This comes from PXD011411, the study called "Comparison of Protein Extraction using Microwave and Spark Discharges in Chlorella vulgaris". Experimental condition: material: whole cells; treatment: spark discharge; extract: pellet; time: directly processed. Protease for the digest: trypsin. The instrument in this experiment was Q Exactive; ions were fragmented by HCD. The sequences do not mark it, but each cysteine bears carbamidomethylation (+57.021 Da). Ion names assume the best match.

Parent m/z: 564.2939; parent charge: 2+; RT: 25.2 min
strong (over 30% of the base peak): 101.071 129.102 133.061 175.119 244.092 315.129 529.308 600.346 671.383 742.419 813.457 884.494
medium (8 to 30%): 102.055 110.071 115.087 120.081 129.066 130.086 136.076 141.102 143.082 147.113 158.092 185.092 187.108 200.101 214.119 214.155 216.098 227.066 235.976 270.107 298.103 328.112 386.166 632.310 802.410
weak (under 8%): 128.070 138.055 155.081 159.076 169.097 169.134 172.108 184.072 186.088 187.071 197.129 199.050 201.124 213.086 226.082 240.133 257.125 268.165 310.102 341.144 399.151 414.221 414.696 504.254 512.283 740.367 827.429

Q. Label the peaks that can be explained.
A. 175.119 y1 +R | 529.308 y5 | 600.346 y6 +A | 671.383 y7 +A | 742.419 y8 +A | 813.457 y9 +A | 884.494 y10 +A | 244.092 b2 +DQ | 315.129 b3 +A | 386.166 b4 +A | 158.092 y1-NH3 | 512.283 y5-NH3 | 226.082 b2-H2O | 227.066 b2-NH3 | 298.103 b3-NH3 | 216.098 a2 | 115.087 AA-CO internal | 141.102 AP-CO internal | 143.082 AA internal | 159.076 AS internal | 169.097 AP internal | 169.134 PV-CO internal | 172.108 QA-CO internal | 197.129 PV internal | 200.101 QA internal | 214.119 AAA internal | 240.133 AAP internal | 268.165 APV internal | 101.071 Q immonium

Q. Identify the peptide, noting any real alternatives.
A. DQAAAAAPVASR (confidence 0.99)